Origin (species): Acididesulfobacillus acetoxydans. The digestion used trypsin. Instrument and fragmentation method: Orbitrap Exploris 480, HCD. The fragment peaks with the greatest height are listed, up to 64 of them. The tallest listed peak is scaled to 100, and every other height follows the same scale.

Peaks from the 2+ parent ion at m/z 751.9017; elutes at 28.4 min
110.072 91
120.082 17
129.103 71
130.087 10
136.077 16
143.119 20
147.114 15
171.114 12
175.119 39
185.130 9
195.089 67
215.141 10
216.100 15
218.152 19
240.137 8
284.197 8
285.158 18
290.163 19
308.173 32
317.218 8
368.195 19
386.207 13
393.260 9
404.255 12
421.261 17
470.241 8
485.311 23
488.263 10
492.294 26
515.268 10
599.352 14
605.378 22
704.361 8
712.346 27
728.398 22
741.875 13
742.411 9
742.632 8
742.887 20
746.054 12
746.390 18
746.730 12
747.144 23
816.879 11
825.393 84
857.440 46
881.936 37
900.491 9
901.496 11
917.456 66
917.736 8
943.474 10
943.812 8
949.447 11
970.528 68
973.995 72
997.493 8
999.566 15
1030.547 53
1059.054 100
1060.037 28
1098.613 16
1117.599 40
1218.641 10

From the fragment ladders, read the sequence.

Since the precursor at m/z 751.9017 has charge 2+, its neutral mass is 1501.789 Da.

The y-ion series, read from the C-terminus, with a start of 19.018 (water plus a proton):
y1 147.114: +128.096 = K
y2 218.152: +71.038 = A
y3 317.218: +99.066 = V
y5 485.311: +168.093 = a gap (could be A + P, in either order)
y6 599.352: +114.041 = N
y7 728.398: +129.046 = E
y8 857.440: +129.042 = E
y9 970.528: +113.088 = L/I
y10 1117.599: +147.071 = F
y11 1218.641: +101.042 = T
End of the y ladder to MH+: 284.16 = a gap (could be Q + R, in either order)

b ladder from the N-terminus, baseline proton = 1.007:
b2 171.114: +170.107 = a gap (could be A + V, or G + L/I, in either order)
b3 285.158: +114.044 = N
b4 386.207: +101.049 = T

That gives <gap 170.107>NTFLEEN<gap 168.093>VAK; these steps do not settle the rest. Mass does not tell L from I, so L stands for either.

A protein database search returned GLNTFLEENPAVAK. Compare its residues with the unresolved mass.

GL accounts for the 170.107 gap (calc. 170.106).
PA accounts for the 168.093 gap (calc. 168.090).
Whole peptide: calculated 1501.778 Da, measured 1501.789.

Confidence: secure, 99%
What each peak is: 147.114 y1 +K, 218.152 y2 +A, 317.218 y3 +V, 485.311 y5 +PA, 599.352 y6 +N, 728.398 y7 +E, 857.440 y8 +E, 970.528 y9 +L, 1117.599 y10 +F, 1218.641 y11 +T, 171.114 b2 +GL, 285.158 b3 +N, 386.207 b4 +T, 129.103 y1-H2O, 130.087 y1-NH3, 368.195 b4-H2O, 515.268 b5-H2O, 143.119 a2, 742.887 precursor-H2O^2, 120.082 imm F